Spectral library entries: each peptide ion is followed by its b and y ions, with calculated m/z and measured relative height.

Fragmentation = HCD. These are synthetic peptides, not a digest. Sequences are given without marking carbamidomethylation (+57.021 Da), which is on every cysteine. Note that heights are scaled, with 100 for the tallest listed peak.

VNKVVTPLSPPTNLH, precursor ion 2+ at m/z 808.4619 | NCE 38
156.077 30 y1
214.119 15 b2
269.161 7 y2
342.214 21 b3
383.204 6 y3
441.282 47 b4
484.251 3 y4
540.350 7 b5
581.304 16 y5
641.398 4 b6
678.357 100 y6
765.389 15 y7
878.473 2 y8
975.526 15 y9
1076.573 5 y10
1175.642 3 y11
1274.710 2 y12

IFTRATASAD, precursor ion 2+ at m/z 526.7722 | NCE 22
134.045 59 y1
205.082 95 y2
261.160 60 b2
292.114 48 y3
362.207 4 b3
363.151 24 y4
381.219 6 b7^2+
396.696 1 y8^2+
424.735 44 b8^2+
460.253 67 b9^2+
464.199 8 y5
470.230 6 y9^2+
535.236 4 y6
589.346 12 b5
690.393 33 b6
761.430 67 b7
792.385 100 y8
848.462 95 b8
919.500 50 b9
939.453 26 y9

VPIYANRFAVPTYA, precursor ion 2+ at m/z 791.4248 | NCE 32
197.128 36 b2
253.118 54 y2
310.213 10 b3
354.166 10 y3
451.219 70 y4
473.276 4 b4
481.266 4 b8^2+
516.785 30 b9^2+
544.313 2 b5
550.287 5 y5
566.319 11 b10^2+
665.369 3 b12^2+
814.457 5 b7
924.494 2 y8
961.525 4 b8
1032.562 69 b9
1038.537 10 y9
1109.574 19 y10
1131.631 100 b10
1272.637 32 y11
1329.731 11 b12
1385.721 16 y12
1482.774 4 y13

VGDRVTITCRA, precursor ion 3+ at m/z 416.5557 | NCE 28
157.097 1 b2
254.121 2 y4^2+
314.674 1 b6^2+
406.187 5 y3
428.225 2 b4
488.771 5 y8^2+
507.234 21 y4
527.294 2 b5
546.285 9 y9^2+
574.796 100 y10^2+
620.318 5 y5
628.341 8 b6
721.366 2 y6
741.425 1 b7

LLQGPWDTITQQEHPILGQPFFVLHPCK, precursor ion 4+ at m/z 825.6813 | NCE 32
147.113 11 y1
227.175 33 b2
307.143 13 y2
355.234 22 b3
404.196 100 y3
412.255 11 b4
450.742 4 y7^2+
509.308 7 b5
541.255 29 y4
572.802 48 y9^2+
654.339 34 y5
695.388 5 b6
721.884 5 y12^2+
753.408 33 y6
759.393 7 y19^3+
797.088 3 y20^3+
826.953 12 y14^2+
872.936 15 b15^2+
895.482 9 y15^2+
900.476 56 y7
911.462 12 b8
963.490 15 y24^3+
982.497 6 y25^3+
1024.033 10 y17^2+
1024.546 27 b9
1047.544 19 y8
1078.560 11 b19^2+
1088.062 6 y18^2+
1125.594 3 b10
1138.586 31 y19^2+
1144.597 57 y9
1195.128 12 y20^2+
1245.652 19 y21^2+
1272.656 4 y10
1303.165 23 y22^2+
1329.677 14 y11
1442.761 8 y12
1652.898 14 y14

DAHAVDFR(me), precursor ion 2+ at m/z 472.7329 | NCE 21
189.135 2 y1
324.130 37 b3
336.203 99 y2
379.701 100 y6^2+
395.167 18 b4
415.219 24 y7^2+
451.230 8 y3
494.236 10 b5
550.298 22 y4
609.263 76 b6
621.336 46 y5
758.394 3 y6

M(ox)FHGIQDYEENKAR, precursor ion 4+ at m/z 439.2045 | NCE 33
175.119 68 y1
187.629 4 y3^2+
244.651 25 y4^2+
245.099 6 b4^2+
246.156 75 y2
295.111 6 b2
303.819 3 y7^3+
309.172 13 y5^2+
373.693 39 y6^2+
374.251 41 y3
423.184 7 b7^2+
432.170 12 b3
455.225 91 y7^2+
488.294 75 y4
489.191 20 b4
512.738 77 y8^2+
576.768 12 y9^2+
602.276 19 b5
617.337 100 y5
661.820 6 y11^2+
730.350 10 y12^2+
746.379 78 y6
845.361 6 b7
909.442 22 y7
1024.469 9 y8

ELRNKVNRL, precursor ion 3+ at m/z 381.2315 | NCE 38
288.203 8 y2
321.190 1 b5^2+
370.724 2 b6^2+
399.235 21 b3
402.246 100 y3
450.280 29 y7^2+
501.314 63 y4
505.796 1 b8^2+
506.822 10 y8^2+
513.278 14 b4
629.409 4 y5
641.373 14 b5
743.452 5 y6

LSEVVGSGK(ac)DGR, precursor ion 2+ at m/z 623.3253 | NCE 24
201.123 9 b2
232.140 5 y2
330.166 22 b3
331.167 1 y6^2+
347.167 3 y3
409.212 5 y8^2+
429.234 33 b4
458.746 2 y9^2+
517.273 2 y4
523.267 6 y10^2+
528.303 15 b5
566.783 3 y11^2+
574.294 14 y5
585.324 3 b6
661.326 16 y6
672.356 2 b7
718.348 100 y7
817.416 61 y8
916.485 14 y9
1045.527 6 y10
1132.559 3 y11

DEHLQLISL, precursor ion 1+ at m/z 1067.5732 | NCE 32
219.134 1 y2
382.136 89 b3
495.220 56 b4
623.278 100 b5
736.362 84 b6
823.504 3 y7
849.446 26 b7
936.479 5 b8